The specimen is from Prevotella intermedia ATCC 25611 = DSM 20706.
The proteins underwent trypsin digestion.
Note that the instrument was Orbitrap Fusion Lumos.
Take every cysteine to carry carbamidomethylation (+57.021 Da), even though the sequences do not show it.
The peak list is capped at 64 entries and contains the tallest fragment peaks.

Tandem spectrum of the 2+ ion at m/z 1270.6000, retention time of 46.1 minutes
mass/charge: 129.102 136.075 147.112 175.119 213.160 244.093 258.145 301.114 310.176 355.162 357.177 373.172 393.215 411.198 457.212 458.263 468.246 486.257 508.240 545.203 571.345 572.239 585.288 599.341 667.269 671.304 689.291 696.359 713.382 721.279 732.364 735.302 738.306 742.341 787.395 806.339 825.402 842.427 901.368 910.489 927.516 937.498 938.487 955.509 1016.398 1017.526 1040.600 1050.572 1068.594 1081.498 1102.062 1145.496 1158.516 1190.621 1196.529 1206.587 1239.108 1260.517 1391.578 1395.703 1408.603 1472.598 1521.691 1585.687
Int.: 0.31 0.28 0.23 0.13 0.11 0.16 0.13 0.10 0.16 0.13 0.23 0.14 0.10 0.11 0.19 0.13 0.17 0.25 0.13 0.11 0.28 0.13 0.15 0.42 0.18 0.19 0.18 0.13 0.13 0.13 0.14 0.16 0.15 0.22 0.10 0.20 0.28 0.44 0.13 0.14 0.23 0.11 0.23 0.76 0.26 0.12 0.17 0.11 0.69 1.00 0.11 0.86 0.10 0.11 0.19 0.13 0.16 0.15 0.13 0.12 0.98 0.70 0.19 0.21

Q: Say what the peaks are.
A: y(1) 147.112; y(2) 310.176; y(3) 457.212; y(4) 572.239; y(5) 735.302; y(6) 806.339; y(9) 1145.496; y(10) 1260.517; y(12) 1472.598; y(13) 1585.687; b(2) 258.145; b(3) 373.172; b(4) 486.257; b(5) 599.341; b(6) 713.382; b(7) 842.427; b(8) 955.509; b(9) 1068.594; b(12) 1395.703; y(1)-H2O 129.102; y(3)-CH4SO 393.215; y(4)-CH4SO 508.240; y(5)-CH4SO 671.304; y(6)-CH4SO 742.341; y(9)-CH4SO 1081.498; y(10)-CH4SO 1196.529; y(12)-CH4SO 1408.603; y(13)-CH4SO 1521.691; b(3)-H2O 355.162; b(4)-H2O 468.246; b(6)-NH3 696.359; b(7)-NH3 825.402; b(8)-H2O 937.498; b(8)-NH3 938.487; a(4) 458.263; a(5) 571.345; a(8) 927.516; a(9) 1040.600; internal NE 244.093; internal LNE 357.177; internal PNQA 411.198; internal PDDPNQ 667.269; internal PNQAYD 689.291; Y immonium 136.075

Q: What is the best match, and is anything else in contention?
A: KEDLLNEIIPDDPNQAYDM[Oxidation]YK
Match probability: 99%

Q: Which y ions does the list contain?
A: y1, y2, y3, y4, y5, y6, y9, y10, y12 and y13.

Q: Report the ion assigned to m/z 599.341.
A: The ion observed at m/z 599.341 is b(5). It represents the first 5 residues (KEDLL), charge 1+.

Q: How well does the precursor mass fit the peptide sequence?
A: Calculated m/z 1270.5967 implies an error of +2.6 ppm.

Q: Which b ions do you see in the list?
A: b2, b3, b4, b5, b6, b7, b8, b9 and b12.